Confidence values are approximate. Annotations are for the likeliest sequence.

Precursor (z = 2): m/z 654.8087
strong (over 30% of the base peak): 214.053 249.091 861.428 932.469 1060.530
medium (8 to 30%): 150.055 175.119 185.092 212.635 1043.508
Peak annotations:
- 175.119: y1 +R
- 861.428: y7
- 932.469: y8 +A
- 1060.530: y9 +Q
- 249.091: b2 +TM[Oxidation]
- 1043.508: y9-NH3
- 185.092: b2-CH4SO
Peptide: TM[Oxidation]QADEESIIR - 0.90
Modified residues: oxidation on M2
Share of listed intensity explained: 74%
Backbone bonds with an ion: 4 of 10
Measured neutral mass: 1307.603 Da

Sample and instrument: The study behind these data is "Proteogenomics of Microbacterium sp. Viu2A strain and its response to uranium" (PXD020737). Sample organism: Microbacterium sp. Sample conditions: strain: Viu2A. Enzyme used for proteolysis: trypsin. Tandem mass spectra were obtained on Q Exactive HF.